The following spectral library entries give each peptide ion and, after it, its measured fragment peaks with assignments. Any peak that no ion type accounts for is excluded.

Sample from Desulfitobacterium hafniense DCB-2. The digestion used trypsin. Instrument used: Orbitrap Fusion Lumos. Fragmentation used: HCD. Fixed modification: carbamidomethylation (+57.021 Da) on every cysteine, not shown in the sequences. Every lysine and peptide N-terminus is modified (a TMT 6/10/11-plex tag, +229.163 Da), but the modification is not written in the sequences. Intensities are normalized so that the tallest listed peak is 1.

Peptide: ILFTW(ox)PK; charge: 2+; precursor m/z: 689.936
120.0819/0.179 imm. F
230.1723/1.000 whole tag
315.2625/0.272 a(1)
343.2577/0.404 b(1)
376.2794/0.231 y(1)
456.3429/0.437 b(2)
473.3334/0.704 y(2)
575.4144/0.051 a(3)
603.4130/0.161 b(3)
675.4064/0.107 y(3)
676.4673/0.061 a(4)
686.4480/0.053 b(4)-H2O
704.4622/0.198 b(4)
776.4550/0.084 y(4)
888.5232/0.059 b(5)-H2O
906.5388/0.110 b(5)
923.5296/0.132 y(5)
1036.6118/0.148 y(6)
Estimated confidence: 90%